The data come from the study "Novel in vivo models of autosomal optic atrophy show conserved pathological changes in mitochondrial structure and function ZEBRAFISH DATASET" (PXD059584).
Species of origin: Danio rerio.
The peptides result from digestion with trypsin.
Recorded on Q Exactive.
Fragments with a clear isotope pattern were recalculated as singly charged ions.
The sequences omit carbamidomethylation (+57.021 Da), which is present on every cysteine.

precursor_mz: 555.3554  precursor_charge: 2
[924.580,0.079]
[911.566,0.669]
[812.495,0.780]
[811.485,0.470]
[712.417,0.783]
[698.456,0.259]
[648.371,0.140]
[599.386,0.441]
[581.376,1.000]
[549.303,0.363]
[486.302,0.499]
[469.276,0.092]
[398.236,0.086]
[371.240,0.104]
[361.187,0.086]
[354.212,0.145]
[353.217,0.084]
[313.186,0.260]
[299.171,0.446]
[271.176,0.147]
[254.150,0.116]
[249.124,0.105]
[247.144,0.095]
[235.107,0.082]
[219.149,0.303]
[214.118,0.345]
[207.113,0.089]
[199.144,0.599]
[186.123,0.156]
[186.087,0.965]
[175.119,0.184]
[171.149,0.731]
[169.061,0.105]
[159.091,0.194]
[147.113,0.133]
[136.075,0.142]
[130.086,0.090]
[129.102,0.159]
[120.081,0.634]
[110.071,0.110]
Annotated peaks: 175.119 is y1 +R, 486.302 is y4 +PTI, 599.386 is y5 +L, 698.456 is y6 +V, 812.495 is y7 +N, 911.566 is y8 +V, 199.144 is b2 +VV, 271.176 is y2-NH3, 371.240 is y3-H2O, 469.276 is y4-NH3, 581.376 is y5-H2O, 398.236 is y7-NH3^2+, 171.149 is a2, 186.123 is int VN-CO, 214.118 is int VN, 313.186 is int VVN
Proposed peptides: {"VVVNVLPTIR": "99%"}
Calculated monoisotopic mass: 1108.6968 Da
Explained intensity: 52%
Backbone bonds with an ion: 6 of 9
Measured neutral mass: 1108.696 Da
Order not shown by the fragments: P7-I9